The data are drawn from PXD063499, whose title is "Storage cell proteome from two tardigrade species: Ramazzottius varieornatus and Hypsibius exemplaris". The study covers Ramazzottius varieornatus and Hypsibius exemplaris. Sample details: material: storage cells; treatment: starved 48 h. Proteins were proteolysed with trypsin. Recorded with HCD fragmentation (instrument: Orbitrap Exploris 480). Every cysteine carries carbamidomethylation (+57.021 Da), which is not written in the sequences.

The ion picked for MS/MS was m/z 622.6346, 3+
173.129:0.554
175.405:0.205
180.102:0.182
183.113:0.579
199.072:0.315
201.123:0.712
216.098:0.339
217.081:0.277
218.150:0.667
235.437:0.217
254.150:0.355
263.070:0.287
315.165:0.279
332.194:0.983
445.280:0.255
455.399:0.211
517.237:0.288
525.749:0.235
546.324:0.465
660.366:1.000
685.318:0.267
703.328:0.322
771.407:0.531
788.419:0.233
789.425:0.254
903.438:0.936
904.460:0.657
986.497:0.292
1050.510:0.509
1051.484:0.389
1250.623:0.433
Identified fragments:
- 218.15: y2
- 332.19: y3
- 445.28: y4
- 546.32: y5
- 660.37: y6
- 788.42: y7
- 903.44: y8
- 525.75: y9++
- 1250.62: y11
- 201.12: b2
- 703.33: b7
- 315.17: y3-NH3
- 771.41: y7-NH3
- 986.50: y9-CH4SO
- 517.24: y9-NH3++
- 183.11: b2-H2O
- 254.15: b3-H2O
- 685.32: b7-H2O
- 173.13: a2
- 199.07: SE-H2O internal
- 216.10: QS internal
- 217.08: SE internal
- 263.07: M[+15.9949]D internal
Match: LSASEQSLM[+15.9949]DQNTINAK
Probability: 0.99
Modified residues: oxidation on M9; Chemical formula: C75H128N22O31S; Calculated mass: 1864.8837 Da; Mass error: -0.9 ppm; Share of listed intensity explained: 80%; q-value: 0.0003; Observed mass: 1864.882 Da; Order taken from the database: L1-S2, A3-Q6, A16-K17